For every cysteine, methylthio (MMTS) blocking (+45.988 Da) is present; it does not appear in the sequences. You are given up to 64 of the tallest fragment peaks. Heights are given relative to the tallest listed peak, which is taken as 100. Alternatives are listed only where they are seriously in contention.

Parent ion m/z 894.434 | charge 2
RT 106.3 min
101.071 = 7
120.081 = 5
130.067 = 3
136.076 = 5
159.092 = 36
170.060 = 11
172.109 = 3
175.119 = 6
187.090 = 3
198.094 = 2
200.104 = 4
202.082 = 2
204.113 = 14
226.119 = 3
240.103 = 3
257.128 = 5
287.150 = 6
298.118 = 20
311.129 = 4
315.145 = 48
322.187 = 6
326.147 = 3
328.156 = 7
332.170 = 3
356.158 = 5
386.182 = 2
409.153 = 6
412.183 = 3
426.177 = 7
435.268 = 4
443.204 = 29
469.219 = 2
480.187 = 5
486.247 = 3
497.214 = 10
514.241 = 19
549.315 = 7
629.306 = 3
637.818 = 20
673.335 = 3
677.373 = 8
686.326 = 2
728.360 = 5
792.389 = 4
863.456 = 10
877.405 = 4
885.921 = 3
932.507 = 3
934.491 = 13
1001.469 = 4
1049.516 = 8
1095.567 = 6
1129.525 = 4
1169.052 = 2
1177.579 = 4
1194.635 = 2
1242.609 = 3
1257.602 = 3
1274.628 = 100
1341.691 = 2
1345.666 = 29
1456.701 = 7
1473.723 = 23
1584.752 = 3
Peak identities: {"175.12": "y1 +R", "322.19": "y2 +F", "435.27": "y3 +L", "549.32": "y4 +N", "677.37": "y5 +Q", "863.46": "y6 +W", "934.49": "y7 +A", "1049.52": "y8 +D", "1177.58": "y9 +Q", "1274.63": "y10 +P", "637.82": "y10^2", "1345.67": "y11 +A", "673.34": "y11^2", "1473.72": "y12 +Q", "315.15": "b2 +WQ", "443.20": "b3 +Q", "514.24": "b4 +A", "1257.60": "y10-17", "629.31": "y10-17^2", "1456.70": "y12-17", "728.36": "y12-18^2", "1584.75": "y13-17", "792.39": "y13-18^2", "298.12": "b2-17", "426.18": "b3-17", "497.21": "b4-17", "287.15": "a2", "486.25": "a4", "885.92": "parent-17^2", "172.11": "int(QA-28)", "200.10": "int(QA)", "226.12": "int(PQ)", "386.18": "int(AWQ)", "412.18": "int(APQD)", "101.07": "imm. Q", "120.08": "imm. F", "159.09": "imm. W"}
Possible sequences:
* WQQAPQDAWQNLFR	0.50
* WQQAPQDAWQNIFR	0.50
Leucine and isoleucine cannot be told apart here.
Neutral mass: 1786.853 Da

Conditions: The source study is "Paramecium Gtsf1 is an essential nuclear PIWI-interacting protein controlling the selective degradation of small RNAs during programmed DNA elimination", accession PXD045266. Taxonomy: Paramecium triaurelia. Proteins were proteolysed with trypsin. These spectra were measured on LTQ Orbitrap Elite.